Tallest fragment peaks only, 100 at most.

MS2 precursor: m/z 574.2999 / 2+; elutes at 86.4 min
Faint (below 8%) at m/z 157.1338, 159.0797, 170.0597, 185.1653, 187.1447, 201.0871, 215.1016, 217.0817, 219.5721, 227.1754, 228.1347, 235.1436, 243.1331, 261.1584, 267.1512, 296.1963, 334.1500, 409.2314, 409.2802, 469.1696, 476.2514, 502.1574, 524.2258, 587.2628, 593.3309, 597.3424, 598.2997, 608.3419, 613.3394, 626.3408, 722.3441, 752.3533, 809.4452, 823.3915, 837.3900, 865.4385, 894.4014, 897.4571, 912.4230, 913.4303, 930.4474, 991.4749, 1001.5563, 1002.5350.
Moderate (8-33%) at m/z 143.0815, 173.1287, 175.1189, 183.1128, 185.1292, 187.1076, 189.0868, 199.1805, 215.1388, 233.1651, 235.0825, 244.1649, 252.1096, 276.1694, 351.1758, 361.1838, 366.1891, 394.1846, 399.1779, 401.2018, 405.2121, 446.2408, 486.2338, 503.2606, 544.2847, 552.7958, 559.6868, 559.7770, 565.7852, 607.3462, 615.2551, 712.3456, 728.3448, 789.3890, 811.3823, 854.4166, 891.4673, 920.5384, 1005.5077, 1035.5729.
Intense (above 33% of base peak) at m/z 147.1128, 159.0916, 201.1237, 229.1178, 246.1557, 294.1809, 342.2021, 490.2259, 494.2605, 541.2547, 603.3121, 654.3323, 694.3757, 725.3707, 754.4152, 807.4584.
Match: (carb)-VNHFIAEFK (prob. 99%)
Modifications: carbamylation on the N-terminus; Calculated mass: 1146.5822 Da; Mass error: +2.7 ppm; Share of listed intensity explained: 36%; Bonds covered: 8 of 8; Observed mass: 1146.585 Da; Order not fixed by the main ion series: none
Peaks accounted for:
y2 294.1809
y6 754.4152
b4 541.2547
y1 147.1128
y4 494.2605
b6 725.3707
b5 654.3323
b3 394.1846
b7 854.4166
y8^2 503.2606
y7^2 446.2408
y7 891.4673
y5 607.3462
b1 143.0815
a3 366.1891
y2-18 276.1694
int(NHF) 399.1779
precursor-17^2 565.7852
y3-18 405.2121
y8 1005.5077
b4-17 524.2258
b7-17 837.3900
a5 626.3408
y4-18 476.2514

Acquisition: The sample was obtained from Homo sapiens. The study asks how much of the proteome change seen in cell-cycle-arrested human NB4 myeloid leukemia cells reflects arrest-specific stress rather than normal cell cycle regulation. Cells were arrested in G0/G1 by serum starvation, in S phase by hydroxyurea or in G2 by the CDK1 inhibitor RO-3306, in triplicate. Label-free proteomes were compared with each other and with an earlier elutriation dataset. The sample: strain: NB4; material: cells; medium: RPMI-1640; method: label-free nanoLC-MS/MS, Q Exactive, Top10 HCD. Fragmentation technique: HCD.